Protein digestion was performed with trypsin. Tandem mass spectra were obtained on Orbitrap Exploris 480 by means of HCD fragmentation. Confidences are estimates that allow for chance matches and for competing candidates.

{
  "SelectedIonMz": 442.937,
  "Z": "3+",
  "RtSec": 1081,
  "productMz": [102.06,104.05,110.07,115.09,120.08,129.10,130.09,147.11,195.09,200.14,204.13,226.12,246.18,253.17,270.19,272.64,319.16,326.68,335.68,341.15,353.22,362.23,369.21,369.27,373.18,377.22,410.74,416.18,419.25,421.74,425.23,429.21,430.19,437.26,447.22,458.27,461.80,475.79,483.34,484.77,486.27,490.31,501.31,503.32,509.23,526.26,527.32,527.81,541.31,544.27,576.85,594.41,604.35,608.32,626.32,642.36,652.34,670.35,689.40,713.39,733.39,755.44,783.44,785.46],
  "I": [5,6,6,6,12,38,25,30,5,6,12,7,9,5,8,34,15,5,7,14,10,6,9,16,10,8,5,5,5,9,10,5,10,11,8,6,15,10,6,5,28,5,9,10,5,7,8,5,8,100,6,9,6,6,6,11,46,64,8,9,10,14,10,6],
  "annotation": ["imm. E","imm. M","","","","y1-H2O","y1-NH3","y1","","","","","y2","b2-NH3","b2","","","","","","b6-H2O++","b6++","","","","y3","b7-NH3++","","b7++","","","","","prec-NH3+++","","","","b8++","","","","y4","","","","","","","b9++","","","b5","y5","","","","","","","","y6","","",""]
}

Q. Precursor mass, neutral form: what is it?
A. Using (m/z − 1.00728) × 3, the mass is 1325.789 Da.

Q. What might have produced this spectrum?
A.
  IRVPKENIMVK | 99%
Another precursor seems to contribute: SRELPSLPQDGK (3+, m/z 442.91): y2 204.13, y3 319.16, b3 373.18, y4 447.22, b4 486.27, y5 544.27, b6 670.35, b7 783.44